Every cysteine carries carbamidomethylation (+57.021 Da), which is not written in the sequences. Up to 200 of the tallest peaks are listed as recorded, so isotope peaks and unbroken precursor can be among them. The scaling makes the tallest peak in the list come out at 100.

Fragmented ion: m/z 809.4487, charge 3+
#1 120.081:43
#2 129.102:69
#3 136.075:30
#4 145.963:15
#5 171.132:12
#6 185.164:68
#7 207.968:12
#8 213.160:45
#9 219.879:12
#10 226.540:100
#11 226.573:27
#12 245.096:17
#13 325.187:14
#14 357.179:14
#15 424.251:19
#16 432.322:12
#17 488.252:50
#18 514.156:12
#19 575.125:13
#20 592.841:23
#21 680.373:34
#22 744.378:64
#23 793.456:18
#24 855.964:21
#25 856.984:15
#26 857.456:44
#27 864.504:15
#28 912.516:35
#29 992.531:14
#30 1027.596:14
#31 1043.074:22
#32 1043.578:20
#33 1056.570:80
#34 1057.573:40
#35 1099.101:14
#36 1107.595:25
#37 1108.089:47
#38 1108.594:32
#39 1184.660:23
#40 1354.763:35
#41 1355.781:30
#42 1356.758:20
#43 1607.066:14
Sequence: IVENFLNEIGIKPEELSAVVGR
Reliability: 90%
Modified residues: none
Molecular formula: C109H180N28O34
Calculated mass: 2425.3217 Da
Precursor mass error: +1.1 ppm
Explained intensity: 45%
Bond coverage: 7 of 21
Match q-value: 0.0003
Observed mass: 2425.324 Da
Peaks accounted for:
120.08 imm F
185.16 a2
213.16 b2
357.18 int(LNE)
592.84 y11++
855.96 y16++
912.52 y17++
1043.07 y19++
1043.58 y19++ iso1
1056.57 y10
1057.57 y10 iso1
1107.60 y20++
1108.09 y20++ iso1
1108.59 y20++ iso2
1184.66 y11
1354.76 y13

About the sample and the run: The sample was sourced from Fervidobacterium pennivorans DSM 9078. Sample conditions: strain: DSM 9078; genome: CP003260. Cleaved with trypsin. MS instrument: Orbitrap Exploris 480.